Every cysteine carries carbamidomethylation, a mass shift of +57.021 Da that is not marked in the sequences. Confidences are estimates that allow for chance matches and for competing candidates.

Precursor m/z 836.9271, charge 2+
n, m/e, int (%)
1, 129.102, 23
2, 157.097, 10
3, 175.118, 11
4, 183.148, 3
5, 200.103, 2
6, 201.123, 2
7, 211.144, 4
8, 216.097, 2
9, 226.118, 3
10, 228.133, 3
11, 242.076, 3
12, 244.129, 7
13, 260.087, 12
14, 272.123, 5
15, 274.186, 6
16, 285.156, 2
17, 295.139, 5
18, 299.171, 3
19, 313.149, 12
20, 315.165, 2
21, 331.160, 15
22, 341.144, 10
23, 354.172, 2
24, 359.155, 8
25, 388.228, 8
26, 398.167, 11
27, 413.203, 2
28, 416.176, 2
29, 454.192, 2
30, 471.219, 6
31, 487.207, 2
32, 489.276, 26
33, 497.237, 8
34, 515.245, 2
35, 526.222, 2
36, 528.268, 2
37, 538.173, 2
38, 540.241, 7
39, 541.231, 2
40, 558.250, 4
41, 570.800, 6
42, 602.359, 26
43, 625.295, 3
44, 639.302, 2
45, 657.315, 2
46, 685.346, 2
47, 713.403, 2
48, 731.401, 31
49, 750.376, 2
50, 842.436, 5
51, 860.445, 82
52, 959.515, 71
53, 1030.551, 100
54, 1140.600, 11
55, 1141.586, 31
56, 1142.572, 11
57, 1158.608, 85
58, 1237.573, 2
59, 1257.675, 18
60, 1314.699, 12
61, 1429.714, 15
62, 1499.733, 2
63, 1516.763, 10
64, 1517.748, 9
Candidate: GVSN[Deamidated]GVQAVEEITNVR (confidence 0.99)
Chemical formula: C69H117N21O27
Theoretical neutral mass: 1671.8428 Da
Precursor mass error: -1.9 ppm
Explained intensity: 88%
Backbone bonds with an ion: 14 of 15
Source protein: SLC9A3R1 (MEDL_3036, A0A8S3PUB7)
Species: Mytilus edulis
Precursor neutral mass: 1671.840 Da
Peak assignments: 175.118 is y1 | 274.186 is y2 | 388.228 is y3 | 489.276 is y4 | 602.359 is y5 | 731.401 is y6 | 860.445 is y7 | 959.515 is y8 | 1030.551 is y9 | 1158.608 is y10 | 1257.675 is y11 | 1314.699 is y12 | 1429.714 is y13 | 1516.763 is y14 | 157.097 is b2 | 244.129 is b3 | 359.155 is b4 | 416.176 is b5 | 515.245 is b6 | 842.436 is y7-H2O | 1140.600 is y10-H2O | 1141.586 is y10-NH3 | 570.800 is y10-H2O 2+ | 1499.733 is y14-NH3 | 226.118 is b3-H2O | 341.144 is b4-H2O | 398.167 is b5-H2O | 497.237 is b6-H2O | 625.295 is b7-H2O | 129.102 is a2 | 331.160 is a4 | 200.103 is int. QA | 216.097 is int. TN | 228.133 is int. VQ | 242.076 is int. SN[Deamidated]G-H2O | 260.087 is int. SN[Deamidated]G | 272.123 is int. N[Deamidated]GV | 285.156 is int. GVQ | 299.171 is int. VQA | 315.165 is int. TNV

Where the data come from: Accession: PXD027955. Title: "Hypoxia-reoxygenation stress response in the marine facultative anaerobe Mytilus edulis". The biological source of the sample is Mytilus edulis. Sample conditions: material: digestive gland mitochondria; extract: phosphoprotein enrichment; treatment: normoxic control. Proteolysis was carried out with trypsin. The instrument was Q Exactive.